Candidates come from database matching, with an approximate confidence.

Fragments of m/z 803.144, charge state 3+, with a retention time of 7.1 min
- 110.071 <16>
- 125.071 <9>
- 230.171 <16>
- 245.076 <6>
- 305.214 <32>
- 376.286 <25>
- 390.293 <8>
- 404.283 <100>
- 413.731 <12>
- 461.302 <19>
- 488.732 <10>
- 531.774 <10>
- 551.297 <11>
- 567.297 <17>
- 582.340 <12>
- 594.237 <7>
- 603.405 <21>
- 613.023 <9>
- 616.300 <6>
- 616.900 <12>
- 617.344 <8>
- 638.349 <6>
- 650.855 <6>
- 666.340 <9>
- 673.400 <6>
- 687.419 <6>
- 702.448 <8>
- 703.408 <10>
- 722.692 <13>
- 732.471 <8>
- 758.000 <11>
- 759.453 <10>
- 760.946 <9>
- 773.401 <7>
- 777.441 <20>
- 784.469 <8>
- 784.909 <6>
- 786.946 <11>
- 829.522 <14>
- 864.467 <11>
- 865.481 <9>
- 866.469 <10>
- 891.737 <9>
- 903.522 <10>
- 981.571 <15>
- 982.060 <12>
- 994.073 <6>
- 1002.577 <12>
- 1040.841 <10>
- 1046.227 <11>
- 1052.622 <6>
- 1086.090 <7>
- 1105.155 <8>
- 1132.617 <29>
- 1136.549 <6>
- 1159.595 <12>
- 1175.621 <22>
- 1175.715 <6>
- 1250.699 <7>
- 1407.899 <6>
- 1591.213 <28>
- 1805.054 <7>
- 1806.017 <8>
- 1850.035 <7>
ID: (tmtpro)-VPWLK(tmtpro)PGR(cit)SPLPSHAR
P(correct): 40%
Observed mass: 2406.410 Da
Matched peaks:
- 110.071 <16> H immonium
- 125.071 <9> none
- 230.171 <16> none
- 245.076 <6> none
- 305.214 <32> tag ion
- 376.286 <25> a1
- 390.293 <8> none
- 404.283 <100> b1
- 413.731 <12> none
- 461.302 <19> none
- 488.732 <10> none
- 531.774 <10> none
- 551.297 <11> none
- 567.297 <17> y5
- 582.340 <12> none
- 594.237 <7> none
- 603.405 <21> none
- 613.023 <9> none
- 616.300 <6> none
- 616.900 <12> b5^2
- 617.344 <8> none
- 638.349 <6> none
- 650.855 <6> none
- 666.340 <9> none
- 673.400 <6> none
- 687.419 <6> b3
- 702.448 <8> none
- 703.408 <10> none
- 722.692 <13> none
- 732.471 <8> int(WLK(tmtpro))
- 758.000 <11> none
- 759.453 <10> none
- 760.946 <9> none
- 773.401 <7> none
- 777.441 <20> y7
- 784.469 <8> none
- 784.909 <6> none
- 786.946 <11> none
- 829.522 <14> int(PWLK(tmtpro))
- 864.467 <11> y8
- 865.481 <9> none
- 866.469 <10> none
- 891.737 <9> none
- 903.522 <10> none
- 981.571 <15> none
- 982.060 <12> none
- 994.073 <6> y15-NH3^2
- 1002.577 <12> y15^2
- 1040.841 <10> none
- 1046.227 <11> none
- 1052.622 <6> none
- 1086.090 <7> none
- 1105.155 <8> none
- 1132.617 <29> none
- 1136.549 <6> none
- 1159.595 <12> none
- 1175.621 <22> y11
- 1175.715 <6> none
- 1250.699 <7> none
- 1407.899 <6> none
- 1591.213 <28> none
- 1805.054 <7> none
- 1806.017 <8> none
- 1850.035 <7> none

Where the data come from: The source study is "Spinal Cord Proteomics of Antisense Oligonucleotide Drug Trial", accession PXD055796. The origin of the sample is Homo sapiens. Digestion protease: trypsin. The fragmentation method was HCD, and the measurements were made on Orbitrap Astral.